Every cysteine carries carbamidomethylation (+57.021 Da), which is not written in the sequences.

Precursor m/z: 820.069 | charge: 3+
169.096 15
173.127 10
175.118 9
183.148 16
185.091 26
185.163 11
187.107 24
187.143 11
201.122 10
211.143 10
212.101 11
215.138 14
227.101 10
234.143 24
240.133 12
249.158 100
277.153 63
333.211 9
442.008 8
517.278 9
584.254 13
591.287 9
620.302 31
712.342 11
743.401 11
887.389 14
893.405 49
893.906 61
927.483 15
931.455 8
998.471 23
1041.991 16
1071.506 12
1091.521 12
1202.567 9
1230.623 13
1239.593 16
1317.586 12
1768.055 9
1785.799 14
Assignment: YLVSPLPEEIDHNSSEDVTVSK
Certainty: good
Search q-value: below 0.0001
Stretches of unproven order: Y1-L2, P5-L6, P7-I10, H12-T19, S21-K22
Peak labels:
169.096,internal-VS-H2O
173.127,internal-VT-CO
183.148,internal-PL-CO
185.091,internal-SP
187.107,internal-VS
201.122,internal-VT
211.143,internal-PL
227.101,internal-PE
234.143,y2
249.158,a2
277.153,b2
333.211,y3
584.254,internal-PEEID
893.405,y16++
893.906,y16++ iso1
998.471,y18++
1041.991,y19++
1091.521,y20++
1202.567,y11
1317.586,y12
1785.799,y16

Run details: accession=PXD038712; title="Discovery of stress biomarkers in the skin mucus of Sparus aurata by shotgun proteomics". Sample source (organism): Sparus aurata. Experimental condition: material: skin mucus; treatment: hypoxia. enzyme=trypsin. Data were collected on Q Exactive.